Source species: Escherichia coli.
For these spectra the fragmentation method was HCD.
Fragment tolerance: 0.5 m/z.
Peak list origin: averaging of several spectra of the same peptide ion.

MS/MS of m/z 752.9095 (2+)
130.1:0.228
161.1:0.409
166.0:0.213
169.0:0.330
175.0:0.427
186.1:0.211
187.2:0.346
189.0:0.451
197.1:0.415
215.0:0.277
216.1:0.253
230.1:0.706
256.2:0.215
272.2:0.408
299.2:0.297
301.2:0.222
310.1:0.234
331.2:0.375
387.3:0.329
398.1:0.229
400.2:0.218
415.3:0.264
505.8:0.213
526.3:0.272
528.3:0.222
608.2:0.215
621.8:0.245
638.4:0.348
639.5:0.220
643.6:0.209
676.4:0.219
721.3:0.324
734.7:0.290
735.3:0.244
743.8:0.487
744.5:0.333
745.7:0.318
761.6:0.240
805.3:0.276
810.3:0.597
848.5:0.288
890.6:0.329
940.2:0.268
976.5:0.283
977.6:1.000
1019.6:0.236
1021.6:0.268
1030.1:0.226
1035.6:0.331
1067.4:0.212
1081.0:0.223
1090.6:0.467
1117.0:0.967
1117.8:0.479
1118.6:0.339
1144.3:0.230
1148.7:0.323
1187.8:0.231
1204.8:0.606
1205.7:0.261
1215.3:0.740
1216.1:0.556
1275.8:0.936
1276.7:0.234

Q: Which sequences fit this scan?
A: TQANLSETLFKPR
Certainty: 99%

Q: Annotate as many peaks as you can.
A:
175.0 y1
272.2 y2
400.2 y3
761.6 y6
890.6 y7
977.6 y8
1090.6 y9
1204.8 y10
1275.8 y11
638.4 y11++
230.1 b2
301.2 b3
415.3 b4
528.3 b5
398.1 b4-NH3
387.3 a4
743.8 p-H2O++
1205.7 y10 isotope
1276.7 y11 isotope

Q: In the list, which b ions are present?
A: b2, b3, b4 and b5.

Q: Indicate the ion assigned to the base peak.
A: For m/z 977.6, the assignment is y8: the last 8 residues (SETLFKPR), charge 1+.

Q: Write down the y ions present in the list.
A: y1, y2, y3, y6, y7, y8, y9, y10 and y11.